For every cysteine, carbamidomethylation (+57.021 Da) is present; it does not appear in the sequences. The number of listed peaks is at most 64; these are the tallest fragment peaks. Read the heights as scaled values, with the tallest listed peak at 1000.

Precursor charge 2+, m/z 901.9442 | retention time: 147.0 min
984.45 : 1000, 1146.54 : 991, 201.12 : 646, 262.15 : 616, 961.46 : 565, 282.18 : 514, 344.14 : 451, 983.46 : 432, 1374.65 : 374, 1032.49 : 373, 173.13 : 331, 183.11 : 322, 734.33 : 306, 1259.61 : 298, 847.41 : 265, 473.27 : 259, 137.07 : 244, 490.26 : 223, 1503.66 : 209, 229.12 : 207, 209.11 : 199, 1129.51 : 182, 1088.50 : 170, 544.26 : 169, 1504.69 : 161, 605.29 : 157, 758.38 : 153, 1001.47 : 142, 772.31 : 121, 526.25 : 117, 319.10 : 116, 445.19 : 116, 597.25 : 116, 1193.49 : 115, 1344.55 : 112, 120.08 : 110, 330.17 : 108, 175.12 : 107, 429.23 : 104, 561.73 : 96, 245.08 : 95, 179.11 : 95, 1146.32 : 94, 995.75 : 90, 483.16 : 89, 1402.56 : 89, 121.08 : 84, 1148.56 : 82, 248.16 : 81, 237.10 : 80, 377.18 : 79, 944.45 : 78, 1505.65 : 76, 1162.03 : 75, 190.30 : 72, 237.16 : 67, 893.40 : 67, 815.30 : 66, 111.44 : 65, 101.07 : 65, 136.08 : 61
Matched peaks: 173.13 = a2; 175.12 = y1; 183.11 = b2-H2O; 201.12 = b2; 229.12 = internal VE; 245.08 = internal ED; 262.15 = y2; 282.18 = b3-H2O; 330.17 = internal TVE; 344.14 = internal VED; 377.18 = y3; 429.23 = b4; 445.19 = internal TVED; 490.26 = y4; 526.25 = b5-H2O; 544.26 = b5; 605.29 = y5; 734.33 = y6; 847.41 = y7; 961.46 = y8; 1032.49 = y9; 1129.51 = y10-NH3; 1146.54 = y10; 1259.61 = y11; 1374.65 = y12
Suggested sequence: VTVEDINANIEDLDSR (0.99)
PTMs: none
Formula: C74H123N21O31
Calculated monoisotopic mass: 1801.8694 Da
Bonds covered: 13 of 15
From protein: Acetylornithine deacetylase (LOC112283457, A9RKM4)
Residues: 306-321
Order taken from the database: V1-T2, V3-E4
Probable second peptide in the scan: NM(ox)ITGAAQM(ox)DGAILVVSGADGPMPQTK (3+, m/z 902.44): 248.16 = y2; 473.27 = y4; 758.38 = y7; 944.45 = y9; 1001.47 = y10; 1088.50 = y11; 1193.49 = b12

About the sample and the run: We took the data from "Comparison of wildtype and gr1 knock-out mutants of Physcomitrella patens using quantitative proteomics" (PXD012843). organism=Physcomitrium patens. Conditions of this sample: material: protonema; treatment: high light; time: 1 h; mixed genotypes: wild type background (plastid roGFP2 sensor line) and gr1 knockout. The protease used was trypsin. Tandem mass spectra were obtained on Q Exactive by means of HCD fragmentation.